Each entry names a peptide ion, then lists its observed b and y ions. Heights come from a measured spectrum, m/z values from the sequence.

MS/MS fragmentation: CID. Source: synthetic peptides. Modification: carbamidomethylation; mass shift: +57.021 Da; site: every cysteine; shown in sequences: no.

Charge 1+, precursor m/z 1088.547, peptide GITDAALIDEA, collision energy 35
387.187 1 b4
458.225 1 b5
529.262 10 b6
560.293 5 y5
631.330 5 y6
642.346 62 b7
702.367 3 y7
755.430 94 b8
817.394 2 y8
870.457 28 b9
918.441 5 y9
999.499 100 b10
1031.526 1 y10

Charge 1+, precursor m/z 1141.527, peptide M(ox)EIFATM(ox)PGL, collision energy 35
390.169 4 b3
433.212 6 y4
534.259 4 y5
537.238 6 b4
605.296 5 y6
608.275 4 b5
709.323 9 b6
752.365 16 y7
856.358 100 b7
865.449 5 y8
953.411 2 b8
1010.432 10 b9

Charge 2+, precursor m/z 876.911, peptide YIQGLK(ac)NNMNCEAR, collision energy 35
246.156 1 y2
277.155 3 b2
375.199 8 y3
405.213 12 b3
447.681 4 y7(2+)
462.235 7 b4
504.703 2 y8(2+)
535.229 22 y4
575.319 13 b5
589.756 3 y9(2+)
646.298 1 y10(2+)
649.272 40 y5
674.808 4 y11(2+)
689.816 1 b11(2+)
738.838 100 y12(2+)
745.424 26 b6
780.313 25 y6
789.856 2 b13(2+)
795.380 10 y13(2+)
859.467 54 b7
894.356 52 y7
973.510 7 b8
1008.399 88 y8
1104.551 13 b9
1178.504 77 y9
1218.594 10 b10
1291.588 9 y10
1348.610 63 y11
1378.624 5 b11
1476.668 6 y12
1507.667 6 b12
1578.704 7 b13

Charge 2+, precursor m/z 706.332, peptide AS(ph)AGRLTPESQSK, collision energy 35
234.145 3 y2
362.203 1 y3
417.697 2 b8(2+)
449.235 26 y4
482.218 1 b9(2+)
523.202 5 b5
551.796 7 y10(2+)
578.278 5 y5
587.315 100 y11(2+)
589.764 2 b11(2+)
636.286 22 b6
670.814 4 y12(2+)
675.331 48 y6
737.334 7 b7
776.378 9 y7
889.463 9 y8
963.430 9 b9
1050.462 1 b10
1178.520 3 b11
1265.552 1 b12

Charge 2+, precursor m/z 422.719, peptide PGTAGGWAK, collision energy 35
147.113 19 y1
155.081 38 b2
256.129 25 b3
327.166 19 b4
345.682 6 y7(2+)
384.188 6 b5
404.229 38 y3
461.251 19 y4
518.272 88 y5
589.309 69 y6
690.357 88 y7
698.326 19 b8
747.378 100 y8

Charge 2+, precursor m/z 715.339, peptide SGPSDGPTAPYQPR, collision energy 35
272.172 12 y2
329.146 2 b4
400.230 5 y3
444.173 12 b5
465.246 3 y8(2+)
501.194 5 b6
551.270 2 y10(2+)
563.294 2 y4
598.247 1 b7
643.312 28 y12(2+)
660.346 100 y5
671.823 11 y13(2+)
699.294 5 b8
731.383 9 y6
770.332 30 b9
832.431 2 y7
867.384 1 b10
929.484 20 y8
986.505 38 y9
1030.448 3 b11
1101.532 5 y10
1158.506 11 b12
1188.564 1 y11

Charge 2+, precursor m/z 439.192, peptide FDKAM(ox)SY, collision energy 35
182.081 52 y1
263.103 39 b2
269.113 89 y2
305.139 2 b5(2+)
348.655 17 b6(2+)
391.198 6 b3
416.149 69 y3
462.235 7 b4
487.186 7 y4
609.270 100 b5
615.281 74 y5
696.302 76 b6
730.308 29 y6

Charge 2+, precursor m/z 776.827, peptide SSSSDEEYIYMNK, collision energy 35
261.156 7 y2
262.103 1 b3
392.196 22 y3
464.162 4 b5
555.260 100 y4
593.205 4 b6
668.344 29 y5
689.795 13 y11(2+)
722.247 9 b7
733.311 4 y12(2+)
831.407 26 y6
885.311 12 b8
960.450 16 y7
998.395 40 b9
1089.492 16 y8
1161.458 19 b10
1204.519 13 y9
1291.551 10 y10
1292.499 17 b11
1378.583 8 y11
1406.542 3 b12

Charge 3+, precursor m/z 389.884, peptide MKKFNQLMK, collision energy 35
130.575 7 b2(2+)
147.113 8 y1
260.143 4 b2
278.153 5 y2
317.173 2 y5(2+)
325.178 2 b5(2+)
445.749 5 b7(2+)
454.755 23 y7(2+)
511.270 20 b8(2+)
519.296 100 y4
535.306 2 b4
633.339 2 y5
780.407 5 y6
890.492 4 b7
908.502 3 y7

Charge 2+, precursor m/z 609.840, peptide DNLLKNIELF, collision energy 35
230.077 8 b2
279.170 34 y2
343.161 14 b3
382.221 1 y6(2+)
406.237 1 b7(2+)
408.213 7 y3
438.763 2 y7(2+)
456.245 17 b4
470.759 18 b8(2+)
495.305 21 y8(2+)
521.297 3 y4
527.301 100 b9(2+)
552.327 7 y9(2+)
584.340 7 b5
635.340 5 y5
698.383 6 b6
763.435 30 y6
811.467 20 b7
876.519 20 y7
940.510 91 b8
989.603 7 y8
1053.594 40 b9

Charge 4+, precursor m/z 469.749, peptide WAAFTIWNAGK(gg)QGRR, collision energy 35
258.124 5 b2
258.654 1 y4(2+)
272.491 1 y6(3+)
296.170 1 y7(3+)
329.161 3 b3
331.220 3 y2
334.185 6 y8(3+)
379.723 1 y5(2+)
396.211 94 y9(3+)
408.233 26 y6(2+)
433.906 10 y10(3+)
443.752 23 y7(2+)
476.229 2 b4
500.773 85 y8(2+)
516.611 7 y12(3+)
540.290 12 y13(3+)
563.969 8 y14(3+)
567.958 2 b14(3+)
577.277 18 b5
593.813 100 y9(2+)
650.355 6 y10(2+)
690.361 14 b6
700.879 8 y11(2+)
774.413 1 y12(2+)

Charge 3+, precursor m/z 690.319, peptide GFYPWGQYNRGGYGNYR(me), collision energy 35
368.160 6 b3
478.738 1 y8(2+)
523.262 1 y4
535.760 2 y9(2+)
617.292 3 y10(2+)
635.294 1 b10(2+)
651.293 2 b5
681.321 4 y11(2+)
709.832 7 y12(2+)
773.847 2 b13(2+)
800.369 1 y7
802.871 6 y13(2+)
851.398 100 y14(2+)
932.929 10 y15(2+)

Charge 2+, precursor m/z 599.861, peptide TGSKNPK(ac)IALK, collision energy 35
244.627 5 b5(2+)
246.108 9 b3
260.197 6 y2
293.153 1 b6(2+)
331.234 16 y3
356.242 12 y6(2+)
374.203 20 b4
378.206 3 b7(2+)
413.263 4 y7(2+)
434.748 8 b8(2+)
444.318 11 y4
470.267 33 b9(2+)
477.311 20 y8(2+)
488.246 35 b5
520.827 27 y9(2+)
526.809 16 b10(2+)
549.338 11 y10(2+)
585.299 9 b6
614.424 21 y5
711.476 92 y6
755.405 8 b7
825.519 100 y7
868.489 20 b8
939.526 24 b9
953.614 10 y8
1040.646 2 y9
1052.610 31 b10